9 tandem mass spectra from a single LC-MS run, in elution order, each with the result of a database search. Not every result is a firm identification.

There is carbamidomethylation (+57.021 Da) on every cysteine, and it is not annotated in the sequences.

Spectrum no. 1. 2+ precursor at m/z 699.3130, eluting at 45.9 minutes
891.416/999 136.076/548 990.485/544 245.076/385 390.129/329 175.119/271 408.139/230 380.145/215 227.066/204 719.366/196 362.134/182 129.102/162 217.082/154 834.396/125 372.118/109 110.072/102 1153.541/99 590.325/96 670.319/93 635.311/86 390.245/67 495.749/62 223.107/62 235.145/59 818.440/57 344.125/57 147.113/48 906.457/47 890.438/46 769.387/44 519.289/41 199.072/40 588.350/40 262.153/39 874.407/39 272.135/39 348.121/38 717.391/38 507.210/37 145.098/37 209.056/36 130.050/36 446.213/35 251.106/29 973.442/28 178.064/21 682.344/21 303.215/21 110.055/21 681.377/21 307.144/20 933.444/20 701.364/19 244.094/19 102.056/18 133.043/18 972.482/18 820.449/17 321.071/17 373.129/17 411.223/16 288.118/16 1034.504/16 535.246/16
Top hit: no reliable match

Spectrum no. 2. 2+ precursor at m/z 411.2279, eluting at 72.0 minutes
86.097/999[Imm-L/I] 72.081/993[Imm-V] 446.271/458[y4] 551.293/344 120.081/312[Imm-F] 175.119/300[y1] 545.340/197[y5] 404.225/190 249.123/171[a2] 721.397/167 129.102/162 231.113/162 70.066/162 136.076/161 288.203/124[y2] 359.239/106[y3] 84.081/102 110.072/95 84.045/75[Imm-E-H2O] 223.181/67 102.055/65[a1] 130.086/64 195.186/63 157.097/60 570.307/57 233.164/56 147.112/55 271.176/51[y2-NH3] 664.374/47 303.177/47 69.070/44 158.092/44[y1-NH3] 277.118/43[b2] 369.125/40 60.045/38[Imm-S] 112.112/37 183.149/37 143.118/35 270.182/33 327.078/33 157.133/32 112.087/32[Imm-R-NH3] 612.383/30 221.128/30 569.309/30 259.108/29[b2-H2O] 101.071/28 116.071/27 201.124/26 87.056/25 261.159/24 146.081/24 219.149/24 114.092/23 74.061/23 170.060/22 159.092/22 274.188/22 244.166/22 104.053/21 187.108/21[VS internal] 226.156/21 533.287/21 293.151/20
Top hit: EFVSALR (confidence 85%)

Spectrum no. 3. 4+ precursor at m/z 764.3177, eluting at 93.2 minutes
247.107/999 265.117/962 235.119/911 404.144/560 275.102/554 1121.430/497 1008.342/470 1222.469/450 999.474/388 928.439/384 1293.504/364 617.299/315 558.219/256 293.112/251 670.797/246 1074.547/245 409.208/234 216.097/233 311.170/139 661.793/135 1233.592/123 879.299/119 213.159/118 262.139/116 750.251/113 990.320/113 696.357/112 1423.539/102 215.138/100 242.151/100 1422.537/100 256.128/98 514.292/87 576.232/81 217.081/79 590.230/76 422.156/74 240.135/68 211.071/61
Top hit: no peptide assigned

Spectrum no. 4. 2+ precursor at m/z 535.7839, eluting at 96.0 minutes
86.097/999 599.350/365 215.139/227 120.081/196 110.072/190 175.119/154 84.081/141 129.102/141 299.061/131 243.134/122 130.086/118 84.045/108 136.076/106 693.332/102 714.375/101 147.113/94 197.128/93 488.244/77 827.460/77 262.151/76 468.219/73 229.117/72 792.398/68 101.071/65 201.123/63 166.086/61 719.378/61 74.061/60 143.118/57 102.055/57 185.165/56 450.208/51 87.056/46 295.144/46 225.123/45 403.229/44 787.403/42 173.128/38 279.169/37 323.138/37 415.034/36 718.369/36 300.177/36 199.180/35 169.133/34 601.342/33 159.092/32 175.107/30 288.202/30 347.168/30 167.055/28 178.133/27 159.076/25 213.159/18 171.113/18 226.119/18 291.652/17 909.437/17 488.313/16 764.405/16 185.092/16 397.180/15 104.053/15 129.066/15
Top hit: no reliable match

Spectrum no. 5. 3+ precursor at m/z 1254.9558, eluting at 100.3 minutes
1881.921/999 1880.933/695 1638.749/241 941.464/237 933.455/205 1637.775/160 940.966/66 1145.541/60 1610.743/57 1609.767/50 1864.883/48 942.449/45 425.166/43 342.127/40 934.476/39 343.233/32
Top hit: unidentified

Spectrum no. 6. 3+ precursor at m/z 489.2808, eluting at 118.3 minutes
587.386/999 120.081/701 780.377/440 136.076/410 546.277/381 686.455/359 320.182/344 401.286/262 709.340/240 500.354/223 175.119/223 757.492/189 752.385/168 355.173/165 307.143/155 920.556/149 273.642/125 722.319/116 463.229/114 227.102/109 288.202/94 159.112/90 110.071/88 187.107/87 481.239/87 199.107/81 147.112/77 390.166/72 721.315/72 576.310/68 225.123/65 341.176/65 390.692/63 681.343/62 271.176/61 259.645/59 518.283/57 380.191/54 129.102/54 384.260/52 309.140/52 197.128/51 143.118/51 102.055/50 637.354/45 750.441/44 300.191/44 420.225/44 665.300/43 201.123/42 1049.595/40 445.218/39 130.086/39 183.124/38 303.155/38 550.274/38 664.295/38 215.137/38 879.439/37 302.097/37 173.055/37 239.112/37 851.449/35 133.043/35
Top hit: none found

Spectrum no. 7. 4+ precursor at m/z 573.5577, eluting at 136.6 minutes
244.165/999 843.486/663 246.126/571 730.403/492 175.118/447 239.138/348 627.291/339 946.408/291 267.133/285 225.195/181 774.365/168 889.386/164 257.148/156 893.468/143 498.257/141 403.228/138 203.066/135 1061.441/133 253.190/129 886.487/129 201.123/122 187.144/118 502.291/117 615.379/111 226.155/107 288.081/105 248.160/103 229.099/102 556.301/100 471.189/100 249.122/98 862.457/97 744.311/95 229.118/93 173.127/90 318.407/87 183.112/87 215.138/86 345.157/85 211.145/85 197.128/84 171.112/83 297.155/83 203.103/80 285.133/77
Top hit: unknown

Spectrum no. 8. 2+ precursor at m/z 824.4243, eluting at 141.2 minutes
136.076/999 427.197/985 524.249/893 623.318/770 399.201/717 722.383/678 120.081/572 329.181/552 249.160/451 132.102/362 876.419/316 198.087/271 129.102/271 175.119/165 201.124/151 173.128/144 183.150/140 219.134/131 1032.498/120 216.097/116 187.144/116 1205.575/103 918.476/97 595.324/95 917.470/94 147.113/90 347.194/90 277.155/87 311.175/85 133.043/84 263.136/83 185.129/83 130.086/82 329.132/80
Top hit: unidentified

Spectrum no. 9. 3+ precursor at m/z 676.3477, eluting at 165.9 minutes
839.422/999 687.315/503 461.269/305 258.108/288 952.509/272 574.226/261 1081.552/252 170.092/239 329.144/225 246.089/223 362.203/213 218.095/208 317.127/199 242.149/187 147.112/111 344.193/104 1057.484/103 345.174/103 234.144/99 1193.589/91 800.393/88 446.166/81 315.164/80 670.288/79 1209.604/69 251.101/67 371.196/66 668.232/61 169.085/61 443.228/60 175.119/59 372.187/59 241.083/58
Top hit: unidentified

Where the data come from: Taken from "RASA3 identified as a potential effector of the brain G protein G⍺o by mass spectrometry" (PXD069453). Sample organism: Mus musculus. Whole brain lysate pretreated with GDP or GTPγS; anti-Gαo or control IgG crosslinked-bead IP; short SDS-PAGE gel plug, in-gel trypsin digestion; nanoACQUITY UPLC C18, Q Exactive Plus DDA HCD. Experimental condition: material: whole brain lysate immunoprecipitate; treatment: anti-Gαo IP, GDP; dose: 100 µM nucleotide; extract: gel plug in-gel tryptic digest. Protease for the digest: trypsin. What were the spectra measured on? Q Exactive Plus.